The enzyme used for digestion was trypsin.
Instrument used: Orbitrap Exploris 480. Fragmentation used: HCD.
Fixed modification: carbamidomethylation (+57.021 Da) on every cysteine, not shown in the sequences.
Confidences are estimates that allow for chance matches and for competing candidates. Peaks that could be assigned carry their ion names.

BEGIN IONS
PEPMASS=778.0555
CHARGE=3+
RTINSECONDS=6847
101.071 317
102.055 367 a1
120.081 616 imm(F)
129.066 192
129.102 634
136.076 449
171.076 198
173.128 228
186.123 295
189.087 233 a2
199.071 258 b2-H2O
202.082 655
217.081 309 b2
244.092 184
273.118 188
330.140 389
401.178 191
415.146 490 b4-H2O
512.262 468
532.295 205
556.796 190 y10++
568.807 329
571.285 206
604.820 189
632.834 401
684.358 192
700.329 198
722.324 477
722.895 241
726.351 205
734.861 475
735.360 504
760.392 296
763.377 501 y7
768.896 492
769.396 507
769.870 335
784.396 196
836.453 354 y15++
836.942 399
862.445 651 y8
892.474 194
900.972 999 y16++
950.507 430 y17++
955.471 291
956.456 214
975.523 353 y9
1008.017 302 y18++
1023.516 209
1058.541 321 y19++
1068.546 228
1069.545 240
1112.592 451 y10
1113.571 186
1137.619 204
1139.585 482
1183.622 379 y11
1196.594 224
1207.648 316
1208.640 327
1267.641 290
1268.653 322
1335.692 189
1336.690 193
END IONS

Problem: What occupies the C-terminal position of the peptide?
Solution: Arginine [R].

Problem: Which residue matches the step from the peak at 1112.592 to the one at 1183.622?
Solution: The difference is 71.030, which corresponds to alanine (A), residue mass 71.037.

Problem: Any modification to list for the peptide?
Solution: Negative.

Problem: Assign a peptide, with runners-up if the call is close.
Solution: ESTDVEDLFIAHIVGMDTLAR (0.99)

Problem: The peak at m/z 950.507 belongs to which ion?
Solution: For m/z 950.507, the assignment is y17++: the last 17 residues (VEDLFIAHIVGMDTLAR), charge 2+.